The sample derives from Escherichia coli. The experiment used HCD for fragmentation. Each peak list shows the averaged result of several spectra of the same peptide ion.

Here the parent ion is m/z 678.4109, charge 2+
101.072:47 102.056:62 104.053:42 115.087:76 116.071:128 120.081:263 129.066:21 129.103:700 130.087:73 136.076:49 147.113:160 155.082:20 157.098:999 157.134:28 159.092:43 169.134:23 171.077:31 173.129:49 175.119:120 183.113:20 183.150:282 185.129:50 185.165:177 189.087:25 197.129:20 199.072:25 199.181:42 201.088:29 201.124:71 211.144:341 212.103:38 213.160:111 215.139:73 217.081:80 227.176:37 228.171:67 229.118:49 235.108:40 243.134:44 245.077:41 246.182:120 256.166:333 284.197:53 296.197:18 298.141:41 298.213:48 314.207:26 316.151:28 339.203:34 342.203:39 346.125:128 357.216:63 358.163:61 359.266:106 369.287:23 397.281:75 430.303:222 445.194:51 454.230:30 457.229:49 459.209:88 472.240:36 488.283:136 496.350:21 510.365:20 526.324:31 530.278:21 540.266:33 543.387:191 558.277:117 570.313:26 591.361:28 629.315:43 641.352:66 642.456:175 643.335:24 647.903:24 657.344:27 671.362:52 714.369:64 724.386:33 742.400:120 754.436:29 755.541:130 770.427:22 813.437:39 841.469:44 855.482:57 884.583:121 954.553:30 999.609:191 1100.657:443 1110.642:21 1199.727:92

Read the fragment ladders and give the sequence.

Neutral precursor mass: 1354.807 Da, from m/z 678.4109 at charge 2+.

y-ion series, C-terminus onward, starting at 19.018 (water plus a proton):
y1 147.113: +128.095 = K
y2 246.182: +99.069 = V
y3 359.266: +113.084 = L/I
y4 430.303: +71.037 = A
y5 543.387: +113.084 = L/I
y6 642.456: +99.069 = V
y7 755.541: +113.085 = L/I
y8 884.583: +129.042 = E
y9 999.609: +115.026 = D
y10 1100.657: +101.048 = T
y11 1199.727: +99.070 = V
MH+ - last y ion: 156.09 = a mass that would fit R, or G + V

For the b series, read from the N-terminus and start from a proton (1.007):
b 157.098: +156.091 = a mass that would fit R, or G + V
b 256.166: +99.068 = V
b 357.216: +101.050 = T
b 472.240: +115.024 = D
b 714.369: +242.129 = a mass that would fit E + L/I, or K + N
b 813.437: +99.068 = V
b 1110.642: +297.205 = a gap, not read here
MH+ less water exceeds the last b ion by 227.16, corresponding to a mass that would fit K + V

Putting the steps together: [156.091]VTDELVLALVK. This is not a full sequence. I and L are not distinguished.

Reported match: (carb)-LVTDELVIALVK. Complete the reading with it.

Gap 156.091 -> (carb)-L (156.090)
Total: 1354.807 Da calculated, 1354.807 Da from the precursor.

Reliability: 99%
Peak labels:
157.098: b1
129.103: a1
1100.657: y10
256.166: b2
430.303: y4
543.387: y5
999.609: y9
185.165: int. LV-CO
642.456: y6
147.113: y1
755.541: y7
346.125: int. TDE
884.583: y8
246.182: y2
213.160: int. LV
359.266: y3
1199.727: y11
459.209: int. TDEL
217.081: int. TD
397.281: int. LVIA
215.139: int. EL-CO
130.087: y1-NH3
201.124: int. VT
228.171: a2
714.369: b6
357.216: b3
102.056: immonium E
358.163: int. DEL
284.197: int. VIA
445.194: int. VTDE
185.129: int. IA
173.129: int. VT-CO
457.229: int. DELV
298.213: int. IAL
243.134: int. EL
298.141: int. VTD-H2O
245.077: int. DE
813.437: b7
342.203: int. ELV
472.240: b4
339.203: b3-H2O
454.230: b4-H2O
591.361: y11-H2O^2
316.151: int. VTD
157.134: int. IA-CO
189.087: int. TD-CO
199.072: int. TD-H2O
1110.642: b10
183.113: int. VT-H2O